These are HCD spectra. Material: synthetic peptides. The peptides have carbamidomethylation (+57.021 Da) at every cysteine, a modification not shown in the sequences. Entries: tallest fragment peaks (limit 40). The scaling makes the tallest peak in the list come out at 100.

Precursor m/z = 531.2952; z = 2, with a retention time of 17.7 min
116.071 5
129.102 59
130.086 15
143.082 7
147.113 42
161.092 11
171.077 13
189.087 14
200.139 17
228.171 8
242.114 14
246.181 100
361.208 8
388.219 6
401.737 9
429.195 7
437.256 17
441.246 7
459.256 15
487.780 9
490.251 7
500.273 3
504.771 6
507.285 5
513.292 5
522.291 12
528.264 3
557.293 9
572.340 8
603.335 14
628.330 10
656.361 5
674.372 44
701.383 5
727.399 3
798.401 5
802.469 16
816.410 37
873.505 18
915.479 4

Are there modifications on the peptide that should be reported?
None to report.

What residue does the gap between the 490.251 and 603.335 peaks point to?
The observed gap, 113.084, agrees with the residue mass of leucine or isoleucine (L/I), 113.084.

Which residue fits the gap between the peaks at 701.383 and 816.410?
Between the peaks lies a gap of 115.027, matching aspartate (D), for which the residue mass is 115.027.

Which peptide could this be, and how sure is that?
{"STAKALEDVK": "high, 99%"}

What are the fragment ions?
129.102 y1-H2O
130.086 y1-NH3
147.113 y1
161.092 a2
171.077 b2-H2O
189.087 b2
200.139 int AK
228.171 y2-H2O
242.114 b3-H2O
246.181 y2
361.208 y3
388.219 b4
401.737 y7^2+
429.195 int ALED
437.256 y8^2+
441.246 b5-H2O
459.256 b5
487.780 y9^2+
490.251 y4
522.291 precursor-H2O^2+
572.340 b6
603.335 y5
656.361 y6-H2O
674.372 y6
701.383 b7
798.401 b8-H2O
802.469 y7
816.410 b8
873.505 y8
915.479 b9

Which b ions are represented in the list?
b2, b4, b5, b6, b7, b8 and b9.

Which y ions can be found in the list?
y1, y2, y3, y4, y5, y6, y7, y8 and y9.

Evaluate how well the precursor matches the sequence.
Calc. m/z 531.2955, error -0.6 ppm.